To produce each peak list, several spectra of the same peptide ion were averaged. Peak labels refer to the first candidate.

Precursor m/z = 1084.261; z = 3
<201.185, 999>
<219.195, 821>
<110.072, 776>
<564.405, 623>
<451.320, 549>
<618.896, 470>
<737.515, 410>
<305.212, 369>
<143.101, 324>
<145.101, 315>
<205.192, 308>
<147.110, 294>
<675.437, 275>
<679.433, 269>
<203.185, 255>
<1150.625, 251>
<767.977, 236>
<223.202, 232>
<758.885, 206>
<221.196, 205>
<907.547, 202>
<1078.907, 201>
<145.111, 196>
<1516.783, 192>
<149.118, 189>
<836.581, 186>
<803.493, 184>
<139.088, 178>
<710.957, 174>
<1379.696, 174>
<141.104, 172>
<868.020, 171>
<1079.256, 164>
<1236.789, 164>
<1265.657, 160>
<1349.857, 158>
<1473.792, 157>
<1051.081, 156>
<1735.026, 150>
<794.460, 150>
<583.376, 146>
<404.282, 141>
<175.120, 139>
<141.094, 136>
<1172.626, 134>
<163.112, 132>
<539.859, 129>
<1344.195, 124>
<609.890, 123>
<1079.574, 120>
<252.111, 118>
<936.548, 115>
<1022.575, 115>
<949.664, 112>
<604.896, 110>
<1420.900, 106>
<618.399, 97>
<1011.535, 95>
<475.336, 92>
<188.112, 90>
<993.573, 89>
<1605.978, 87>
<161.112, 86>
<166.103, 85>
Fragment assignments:
110.07	imm. H
252.11	int. HN
305.21	whole tag
451.32	y1
475.34	b3++
539.86	b4++
564.41	y2
583.38	b5++
609.89	b6-H2O++
618.90	b6++
675.44	b7++
679.43	y3
710.96	b8++
737.52	b1
758.89	y11++
767.98	b9++
794.46	y4
803.49	b10++
836.58	b2
868.02	b11++
907.55	y5
936.55	b12++
949.66	b3
993.57	b13++
1022.58	y6
1051.08	b14++
1150.63	y8
1172.63	b17++
1236.79	b6
1265.66	y9
1344.20	b20++
1349.86	b7
1379.70	y10
1420.90	b8
1605.98	b10
1735.03	b11
Sequences that fit:
- (itraq8)-K(itraq8)VLESAIANAEHNDGADIDDLK(itraq8) (prob. 99%)
Formula: C119[13C]21H232N37[15N]3O47; Calculated mass: 3249.7609 Da; Matched intensity: 55%; Backbone bonds with an ion: 20 of 21; Source protein: Large ribosomal subunit protein uL22 (rplV, P61175); Residues: 49-70; Residues whose order the peaks leave open: G15-A16

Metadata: Sample organism: Escherichia coli. Fragmentation = HCD.